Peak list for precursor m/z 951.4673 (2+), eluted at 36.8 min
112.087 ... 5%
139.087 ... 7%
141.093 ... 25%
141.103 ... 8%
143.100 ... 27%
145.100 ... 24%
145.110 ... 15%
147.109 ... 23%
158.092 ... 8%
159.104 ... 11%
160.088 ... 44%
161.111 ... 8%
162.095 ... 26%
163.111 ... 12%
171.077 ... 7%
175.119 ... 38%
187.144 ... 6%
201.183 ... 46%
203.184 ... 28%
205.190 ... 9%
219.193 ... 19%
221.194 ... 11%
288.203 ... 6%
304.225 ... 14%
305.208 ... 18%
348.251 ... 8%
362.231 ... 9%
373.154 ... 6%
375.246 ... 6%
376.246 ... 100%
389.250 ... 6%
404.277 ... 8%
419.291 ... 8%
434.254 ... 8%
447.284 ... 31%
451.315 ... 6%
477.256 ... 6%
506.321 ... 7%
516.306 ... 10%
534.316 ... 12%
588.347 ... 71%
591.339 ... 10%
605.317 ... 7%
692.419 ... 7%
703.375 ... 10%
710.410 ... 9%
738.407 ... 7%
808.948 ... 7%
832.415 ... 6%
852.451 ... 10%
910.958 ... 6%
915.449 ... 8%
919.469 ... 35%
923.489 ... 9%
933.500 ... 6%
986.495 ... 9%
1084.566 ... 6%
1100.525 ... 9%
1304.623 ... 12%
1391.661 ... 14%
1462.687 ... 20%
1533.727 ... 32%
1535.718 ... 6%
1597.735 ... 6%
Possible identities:
#1 [iTRAQ8plex]-AASGFNAM[Oxidation]EDAQTLR | firm, 99%
PTMs: an iTRAQ 8-plex tag on the N-terminus and oxidation on M8
Molecular formula: C72[13C]7H128N23[15N]O28S
Mass error: -2.9 ppm
Share of listed intensity explained: 48%
Bonds covered: 13 of 14
Assignments:
112.087 ... 5% "imm(R-17)"
139.087 ... 7% "?"
141.093 ... 25% "?"
141.103 ... 8% "?"
143.100 ... 27% "?"
145.100 ... 24% "?"
145.110 ... 15% "?"
147.109 ... 23% "?"
158.092 ... 8% "y1-17"
159.104 ... 11% "?"
160.088 ... 44% "?"
161.111 ... 8% "?"
162.095 ... 26% "?"
163.111 ... 12% "?"
171.077 ... 7% "?"
175.119 ... 38% "y1"
187.144 ... 6% "?"
201.183 ... 46% "?"
203.184 ... 28% "?"
205.190 ... 9% "?"
219.193 ... 19% "?"
221.194 ... 11% "?"
288.203 ... 6% "y2"
304.225 ... 14% "?"
305.208 ... 18% "?"
348.251 ... 8% "a1"
362.231 ... 9% "?"
373.154 ... 6% "?"
375.246 ... 6% "?"
376.246 ... 100% "b1"
389.250 ... 6% "y3"
404.277 ... 8% "?"
419.291 ... 8% "a2"
434.254 ... 8% "?"
447.284 ... 31% "b2"
451.315 ... 6% "?"
477.256 ... 6% "?"
506.321 ... 7% "a3"
516.306 ... 10% "b3-18"
534.316 ... 12% "b3"
588.347 ... 71% "y5"
591.339 ... 10% "b4"
605.317 ... 7% "?"
692.419 ... 7% "?"
703.375 ... 10% "y6"
710.410 ... 9% "a5"
738.407 ... 7% "b5"
808.948 ... 7% "?"
832.415 ... 6% "y7"
852.451 ... 10% "b6"
910.958 ... 6% "?"
915.449 ... 8% "y8-64"
919.469 ... 35% "parent-64^2"
923.489 ... 9% "b7"
933.500 ... 6% "?"
986.495 ... 9% "y9-64"
1084.566 ... 6% "?"
1100.525 ... 9% "y10-64"
1304.623 ... 12% "y12-64"
1391.661 ... 14% "y13-64"
1462.687 ... 20% "y14-64"
1533.727 ... 32% "?"
1535.718 ... 6% "?"
1597.735 ... 6% "?"

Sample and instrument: Taxon: Homo sapiens. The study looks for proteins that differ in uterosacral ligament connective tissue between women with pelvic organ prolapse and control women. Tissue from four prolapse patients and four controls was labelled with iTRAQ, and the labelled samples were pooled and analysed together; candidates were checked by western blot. Sample details: material: uterosacral ligament connective tissue. Enzymatic digestion was performed using trypsin. The spectra were recorded on Q Exactive.